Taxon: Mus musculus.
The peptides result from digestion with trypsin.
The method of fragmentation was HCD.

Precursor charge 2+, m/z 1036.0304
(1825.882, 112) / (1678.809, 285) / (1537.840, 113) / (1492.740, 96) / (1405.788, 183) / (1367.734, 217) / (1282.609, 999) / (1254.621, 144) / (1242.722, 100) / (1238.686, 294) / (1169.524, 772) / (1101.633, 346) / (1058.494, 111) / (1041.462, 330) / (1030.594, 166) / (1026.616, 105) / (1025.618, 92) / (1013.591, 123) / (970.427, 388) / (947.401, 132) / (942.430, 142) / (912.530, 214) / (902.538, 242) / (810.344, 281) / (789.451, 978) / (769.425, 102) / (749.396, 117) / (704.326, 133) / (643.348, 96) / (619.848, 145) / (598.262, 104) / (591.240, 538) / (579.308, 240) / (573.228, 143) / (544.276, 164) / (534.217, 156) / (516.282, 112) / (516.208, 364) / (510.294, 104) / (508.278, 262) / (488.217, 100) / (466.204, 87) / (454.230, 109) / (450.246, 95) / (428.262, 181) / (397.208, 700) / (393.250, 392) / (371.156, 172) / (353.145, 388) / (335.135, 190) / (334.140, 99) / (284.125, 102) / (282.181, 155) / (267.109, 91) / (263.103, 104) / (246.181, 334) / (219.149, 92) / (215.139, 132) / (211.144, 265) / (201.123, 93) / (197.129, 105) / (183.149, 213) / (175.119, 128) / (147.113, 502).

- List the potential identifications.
  [Gln->pyro-Glu]-QATSYGIEHAQLPLADFVK
P(correct): 99%

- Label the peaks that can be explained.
  y1	147.113
LP-CO internal	183.149
LP internal	211.144
y2	246.181
DF internal	263.103
EH internal	267.109
PLA internal	282.181
b3	284.125
ADF internal	334.140
b4-H2O	353.145
b4	371.156
y3	393.250
PLAD internal	397.208
HAQL internal	450.246
EHAQ internal	466.204
y4	508.278
b5-H2O	516.208
b5	534.217
PLADF internal	544.276
b6-H2O	573.228
b6	591.240
y11^2	619.848
PLADFV internal	643.348
b7	704.326
y14^2	769.425
y7	789.451
y8	902.538
a9	942.430
b9	970.427
y9	1030.594
b10	1041.462
y10	1101.633
b11	1169.524
y11	1238.686
a12	1254.621
b12	1282.609
y12	1367.734
b14	1492.740
y14	1537.840
b16	1678.809
b17	1825.882

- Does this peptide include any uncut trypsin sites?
  The peptide contains none.